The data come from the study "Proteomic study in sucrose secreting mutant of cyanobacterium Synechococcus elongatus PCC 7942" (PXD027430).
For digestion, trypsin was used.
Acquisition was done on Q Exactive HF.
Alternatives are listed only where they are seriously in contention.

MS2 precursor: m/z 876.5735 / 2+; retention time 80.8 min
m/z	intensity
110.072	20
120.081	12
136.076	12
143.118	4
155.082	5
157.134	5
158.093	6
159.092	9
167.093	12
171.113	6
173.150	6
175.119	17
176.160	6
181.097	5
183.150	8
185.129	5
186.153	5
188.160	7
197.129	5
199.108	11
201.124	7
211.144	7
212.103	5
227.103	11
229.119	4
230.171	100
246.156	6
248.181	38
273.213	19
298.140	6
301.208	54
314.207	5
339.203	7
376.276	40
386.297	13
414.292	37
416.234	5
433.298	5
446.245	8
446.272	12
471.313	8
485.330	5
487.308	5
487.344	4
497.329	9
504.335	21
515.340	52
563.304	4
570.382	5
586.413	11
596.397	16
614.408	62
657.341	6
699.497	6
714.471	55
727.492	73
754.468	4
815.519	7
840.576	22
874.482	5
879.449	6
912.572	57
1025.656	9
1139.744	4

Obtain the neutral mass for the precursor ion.
With 1.00728 as the proton mass, (m/z − 1.00728) × 2 = 1751.132 Da.

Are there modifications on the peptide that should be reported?
The answer is yes: a TMT 6/10/11-plex tag on the N-terminus and a TMT 6/10/11-plex tag on K12.

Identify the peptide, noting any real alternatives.
(+229.16)-AITVLIPTPLQK(+229.16) - very strong

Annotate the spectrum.
171.11  int PT-CO
181.10  int PT-H2O
183.15  int IP-CO
199.11  int PT
201.12  int TV
211.14  int IP
230.17  cleaved tag
273.21  a1
301.21  b1
314.21  int ITV
339.20  int PLQ
376.28  y1
386.30  a2
414.29  b2
487.31  y2-NH3
487.34  a3
497.33  b3-H2O
504.34  y2
515.34  b3
586.41  a4
596.40  b4-H2O
614.41  b4
699.50  a5
714.47  y4
727.49  b5
815.52  y5
840.58  b6
912.57  y6
1025.66  y7

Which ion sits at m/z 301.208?
mz=301.208; ion=b1; description=the first residue (A), charge 1+

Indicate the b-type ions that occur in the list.
b1, b2, b3, b4, b5 and b6.